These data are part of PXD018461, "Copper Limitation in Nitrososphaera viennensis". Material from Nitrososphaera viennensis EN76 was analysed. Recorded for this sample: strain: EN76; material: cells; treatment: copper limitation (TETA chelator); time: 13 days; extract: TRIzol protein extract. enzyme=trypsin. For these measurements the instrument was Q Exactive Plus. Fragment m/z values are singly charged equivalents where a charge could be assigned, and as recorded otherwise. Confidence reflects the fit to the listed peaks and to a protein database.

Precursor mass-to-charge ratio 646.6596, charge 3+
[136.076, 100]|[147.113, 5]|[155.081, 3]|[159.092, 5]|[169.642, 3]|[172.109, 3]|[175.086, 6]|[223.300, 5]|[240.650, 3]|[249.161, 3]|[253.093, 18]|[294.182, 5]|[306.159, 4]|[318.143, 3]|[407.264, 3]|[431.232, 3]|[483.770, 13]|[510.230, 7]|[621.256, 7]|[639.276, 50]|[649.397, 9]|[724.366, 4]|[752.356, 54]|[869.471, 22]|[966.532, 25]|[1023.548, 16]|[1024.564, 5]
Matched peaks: {"y1": 147.11, "y2": 294.18, "y3": 407.26, "y5": 649.40, "y7": 869.47, "y8": 966.53, "y8 2+": 483.77, "y9": 1023.55, "b2": 253.09, "b5": 510.23, "b6": 639.28, "b7": 752.36, "b6-H2O": 621.26, "a7": 724.37, "int GP": 155.08, "int YGP": 318.14, "int IYGP": 431.23, "imm(Y)": 136.08}
Assignment: DHSLGEIYGPGYLELFK
Estimated confidence: very high
Modifications: none; Mass error: -0.1 ppm; Share of listed intensity explained: 91%; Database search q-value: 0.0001; Protein: Putative CRISPR-associated protein Cas5d (cas5-1, A0A060HR59); Location: 49-65